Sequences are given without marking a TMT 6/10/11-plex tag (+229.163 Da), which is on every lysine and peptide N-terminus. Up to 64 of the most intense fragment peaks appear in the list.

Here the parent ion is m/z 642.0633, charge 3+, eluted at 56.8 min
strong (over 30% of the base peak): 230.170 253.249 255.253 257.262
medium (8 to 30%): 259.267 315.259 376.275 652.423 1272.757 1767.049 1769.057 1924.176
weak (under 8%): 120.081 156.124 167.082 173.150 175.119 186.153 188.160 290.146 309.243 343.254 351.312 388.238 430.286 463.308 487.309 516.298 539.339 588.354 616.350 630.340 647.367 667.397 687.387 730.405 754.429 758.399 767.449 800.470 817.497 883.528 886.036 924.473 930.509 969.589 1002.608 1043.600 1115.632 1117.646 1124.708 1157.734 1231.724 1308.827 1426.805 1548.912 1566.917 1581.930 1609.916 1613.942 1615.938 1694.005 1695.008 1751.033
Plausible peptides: {"ISGEALKDLYK": "99%"}
Error: +1.6 ppm
Cleavages seen: 10 of 10
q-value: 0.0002
Source protein: phosphopyruvate hydratase (KIW84_031434, A0A9D4XT24)
Species: Pisum sativum
Precursor neutral mass: 1923.168 Da
Interpreted peaks:
- tag ion, 230.170
- precursor, 1924.176
- b8, 1272.757
- y1, 376.275
- y3, 652.423
- a1, 315.259
- b4, 616.350
- b5, 687.387
- b1, 343.254
- y2, 539.339
- y4, 767.449
- y10, 1581.930
- b6, 800.470
- a4, 588.354
- y7, 1308.827
- y5, 1124.708
- b3, 487.309
- b2, 430.286
- b10, 1548.912
- b7, 1157.734

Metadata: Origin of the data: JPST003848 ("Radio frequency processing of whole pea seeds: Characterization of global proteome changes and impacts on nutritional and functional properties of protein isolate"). Organism: Lathyrus oleraceus subsp. oleraceus. The sample: material: seed protein isolate. Protease used: trypsin. The instrument used was Q Exactive.